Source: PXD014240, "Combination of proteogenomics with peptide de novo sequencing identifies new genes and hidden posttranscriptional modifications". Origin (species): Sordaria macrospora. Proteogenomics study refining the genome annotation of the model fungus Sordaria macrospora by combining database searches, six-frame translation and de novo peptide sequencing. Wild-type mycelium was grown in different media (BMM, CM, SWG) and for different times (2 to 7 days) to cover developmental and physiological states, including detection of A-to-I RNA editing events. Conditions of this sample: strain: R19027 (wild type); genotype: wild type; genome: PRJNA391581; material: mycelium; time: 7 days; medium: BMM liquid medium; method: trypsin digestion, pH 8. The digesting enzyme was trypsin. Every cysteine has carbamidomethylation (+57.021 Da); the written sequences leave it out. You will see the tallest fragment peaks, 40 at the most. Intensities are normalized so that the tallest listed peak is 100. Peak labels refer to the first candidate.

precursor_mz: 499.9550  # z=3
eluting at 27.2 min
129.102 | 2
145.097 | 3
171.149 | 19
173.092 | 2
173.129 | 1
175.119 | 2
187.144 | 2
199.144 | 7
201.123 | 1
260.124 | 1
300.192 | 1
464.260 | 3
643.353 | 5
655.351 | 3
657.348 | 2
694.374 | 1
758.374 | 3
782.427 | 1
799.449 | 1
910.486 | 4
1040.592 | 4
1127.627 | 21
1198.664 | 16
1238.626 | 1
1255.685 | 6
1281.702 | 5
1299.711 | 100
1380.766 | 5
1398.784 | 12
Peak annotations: y1 +R at 175.119 | y6 at 643.353 | y7 +R at 799.449 | y8(2+) +Q at 464.260 | y9 +I at 1040.592 | y10 +S at 1127.627 | y11 +A at 1198.664 | y12 +T at 1299.711 | y13 +V at 1398.784 | b2 +VV at 199.144 | b3 +T at 300.192 | y7-NH3 at 782.427 | y8-NH3 at 910.486 | y12-H2O at 1281.702 | y13-H2O at 1380.766 | a2 at 171.149 | internal TA-CO at 145.097 | internal TA at 173.092 | internal VT-CO at 173.129 | internal VT at 201.123 | internal TAS at 260.124
Call: VVTASIQRPNLSGR
Assignment confidence: 99%
Mods: none
Elemental formula: C63H112N22O20
Calculated mass: 1496.8423 Da
Backbone bonds with an ion: 9 of 13
Species: Sordaria macrospora
Stretches of unproven order: P9-G13